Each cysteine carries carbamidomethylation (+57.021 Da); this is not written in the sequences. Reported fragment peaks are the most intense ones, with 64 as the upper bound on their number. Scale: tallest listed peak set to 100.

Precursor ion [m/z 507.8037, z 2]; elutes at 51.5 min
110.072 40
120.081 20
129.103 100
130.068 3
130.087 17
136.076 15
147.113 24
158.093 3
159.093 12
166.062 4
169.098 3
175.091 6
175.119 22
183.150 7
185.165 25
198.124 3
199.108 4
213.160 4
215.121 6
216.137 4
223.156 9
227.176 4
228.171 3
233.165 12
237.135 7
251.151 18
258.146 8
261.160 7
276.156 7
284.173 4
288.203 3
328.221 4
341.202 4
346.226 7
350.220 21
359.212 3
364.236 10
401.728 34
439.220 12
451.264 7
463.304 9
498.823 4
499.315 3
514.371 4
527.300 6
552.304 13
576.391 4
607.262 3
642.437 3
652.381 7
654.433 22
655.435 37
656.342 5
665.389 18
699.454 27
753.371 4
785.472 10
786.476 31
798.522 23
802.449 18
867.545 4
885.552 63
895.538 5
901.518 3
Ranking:
* IVHLIYEK	99%
Modified residues: none
Molecular formula: C49H79N11O12
Theoretical neutral mass: 1013.5910 Da
Error: +1.9 ppm
Explained intensity: 47%
Source protein: Hemocytin (P98092)
Position in protein: 2012-2019
Taxon: Bombyx mori
Stretches of unproven order: none
Fragment matches: 147.113 (y1), 276.156 (y2), 439.220 (y3), 552.304 (y4), 665.389 (y5), 802.449 (y6), 401.728 (y6++), 901.518 (y7), 451.264 (y7++), 213.160 (b2), 350.220 (b3), 463.304 (b4), 576.391 (b5), 129.103 (y1-H2O), 130.087 (y1-NH3), 258.146 (y2-H2O), 185.165 (a2), 364.236 (HLI internal), 110.072 (Imm-H), 136.076 (Imm-Y)
Probably mixed in: KVMPAVVIR [z=2] - 175.119 (y1), 228.171 (b2), 288.203 (y2), 359.212 (b3), 527.300 (b5), 654.433 (y6), 785.472 (y7)

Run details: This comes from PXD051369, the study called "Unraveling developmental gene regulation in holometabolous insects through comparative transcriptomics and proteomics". Species: Bombyx mori. The protein sample was treated with trypsin for digestion. Instrument: Orbitrap Exploris 480; fragmentation: HCD.